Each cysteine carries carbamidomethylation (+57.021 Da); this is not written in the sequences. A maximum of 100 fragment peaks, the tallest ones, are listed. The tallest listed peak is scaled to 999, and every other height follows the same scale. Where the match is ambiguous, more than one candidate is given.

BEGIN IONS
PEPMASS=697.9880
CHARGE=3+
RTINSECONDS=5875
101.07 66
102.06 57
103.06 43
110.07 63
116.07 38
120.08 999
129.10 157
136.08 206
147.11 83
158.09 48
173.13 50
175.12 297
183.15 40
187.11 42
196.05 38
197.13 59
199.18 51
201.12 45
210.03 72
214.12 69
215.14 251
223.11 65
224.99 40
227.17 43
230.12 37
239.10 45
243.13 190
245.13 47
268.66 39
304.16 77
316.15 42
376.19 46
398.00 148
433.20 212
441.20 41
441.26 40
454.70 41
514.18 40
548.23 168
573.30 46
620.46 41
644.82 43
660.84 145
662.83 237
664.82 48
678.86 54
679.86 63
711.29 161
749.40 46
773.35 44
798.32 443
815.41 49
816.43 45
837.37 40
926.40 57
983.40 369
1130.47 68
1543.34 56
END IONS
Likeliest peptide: ELIGSSLDFFGQSYDEER, 99%
Formula: C92H134N22O34 | Monoisotopic mass: 2090.9433 Da | Mass error: -0.5 ppm | Matched intensity: 64% | Backbone bonds with an ion: 11 of 17 | Source protein: Kinesin-like protein KIF14 (KIF14, Q15058) | Protein positions: 1244-1261 | Stretches of unproven order: E1-L2, I3-D8
Assigned peaks:
ion	m/z
F immonium	120.08
y6	798.32
y8	983.40
y1	175.12
a2	215.14
y3	433.20
Y immonium	136.08
b2	243.13
y4	548.23
y5	711.29
y2	304.16
y9	1130.47
Q immonium	101.07
y7	926.40
a1	102.06
internal LI-CO	199.18
internal SL-CO	173.13
b8	815.41
y1-NH3	158.09
internal SL	201.12
internal LI	227.17
internal SLD	316.15
y7-H2O(2+)	454.70

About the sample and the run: The sample analysed here came from Homo sapiens. Experimental condition: material: purified centrosomes; extract: centrosome fraction; method: nanoLC-MS/MS, Q Exactive. The digesting enzyme was trypsin. The data were collected using HCD fragmentation.